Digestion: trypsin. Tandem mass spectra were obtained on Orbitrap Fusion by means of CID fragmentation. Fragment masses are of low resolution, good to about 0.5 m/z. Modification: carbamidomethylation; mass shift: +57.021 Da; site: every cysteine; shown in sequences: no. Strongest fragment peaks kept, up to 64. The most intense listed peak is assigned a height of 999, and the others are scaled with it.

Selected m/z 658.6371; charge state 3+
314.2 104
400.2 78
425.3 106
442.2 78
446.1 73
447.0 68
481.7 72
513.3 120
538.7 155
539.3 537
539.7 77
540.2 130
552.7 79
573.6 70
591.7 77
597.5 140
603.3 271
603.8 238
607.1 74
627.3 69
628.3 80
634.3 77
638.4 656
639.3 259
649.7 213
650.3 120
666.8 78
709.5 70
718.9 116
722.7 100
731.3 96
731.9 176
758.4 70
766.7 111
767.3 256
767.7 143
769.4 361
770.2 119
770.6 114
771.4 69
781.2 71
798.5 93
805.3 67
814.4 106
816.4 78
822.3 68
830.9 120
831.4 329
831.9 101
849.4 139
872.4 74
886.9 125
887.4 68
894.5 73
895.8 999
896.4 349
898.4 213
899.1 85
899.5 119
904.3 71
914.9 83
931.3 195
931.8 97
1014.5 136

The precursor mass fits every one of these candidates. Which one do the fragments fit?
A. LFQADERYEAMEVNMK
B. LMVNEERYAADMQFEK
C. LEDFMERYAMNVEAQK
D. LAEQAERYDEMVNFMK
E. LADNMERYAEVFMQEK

(D)

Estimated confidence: 99%
Fragment ions: 314.2: b3; 425.3: y3; 442.2: b4; 513.3: b5; 538.7: b9^2+; 539.3: y4; 603.3: b10^2+; 638.4: y5; 639.3: y5 isotope; 666.8: y10^2+; 709.5: b12-H2O^2+; 731.3: y11^2+; 769.4: y6; 798.5: b7; 830.9: y13^2+; 849.4: b14^2+; 895.8: y14^2+; 898.4: y7; 914.9: b15^2+